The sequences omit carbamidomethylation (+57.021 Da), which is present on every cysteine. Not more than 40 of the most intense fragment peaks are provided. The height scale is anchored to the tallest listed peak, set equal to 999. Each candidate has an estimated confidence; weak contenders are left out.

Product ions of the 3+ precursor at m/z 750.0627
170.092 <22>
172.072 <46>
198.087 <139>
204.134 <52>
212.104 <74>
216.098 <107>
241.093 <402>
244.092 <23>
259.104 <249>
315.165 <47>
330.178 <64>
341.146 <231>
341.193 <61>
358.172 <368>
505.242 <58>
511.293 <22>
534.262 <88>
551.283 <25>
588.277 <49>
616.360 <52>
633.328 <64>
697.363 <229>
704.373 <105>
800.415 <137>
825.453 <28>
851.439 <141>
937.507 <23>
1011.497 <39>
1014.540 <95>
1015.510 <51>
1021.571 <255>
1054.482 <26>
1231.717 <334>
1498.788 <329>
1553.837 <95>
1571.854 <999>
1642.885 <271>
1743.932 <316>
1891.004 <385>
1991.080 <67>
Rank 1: [Carbamyl]-SQVFTAPNEPLPVKPSTAHGK [0.90]
Modifications: carbamylation on the N-terminus
Intensity explained: 77%
Cleavages seen: 11 of 20
From protein: Microtubule-associated protein Jupiter (NEMVEDRAFT_v1g246076, A7SLR0)
Protein positions: 126-146
Neutral mass: 2247.166 Da
Identified fragments:
204.134 y2
212.104 internal PN
216.098 internal NE-CO
241.093 b2-H2O
244.092 internal NE
259.104 b2
330.178 a3
341.146 b3-NH3
341.193 y3
358.172 b3
505.242 b4
511.293 y10++
551.283 internal PNEPL
588.277 b5-H2O
616.360 y12++
697.363 y7
825.453 y8
1021.571 y10
1231.717 y12
1553.837 y15-H2O
1571.854 y15
1642.885 y16
1743.932 y17
1891.004 y18

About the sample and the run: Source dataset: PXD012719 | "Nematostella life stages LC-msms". Sample from Nematostella vectensis. The peptides come from proteins digested with trypsin. Mass spectrometer used: Q Exactive. Fragment m/z values are singly charged equivalents where a charge could be assigned, and as recorded otherwise.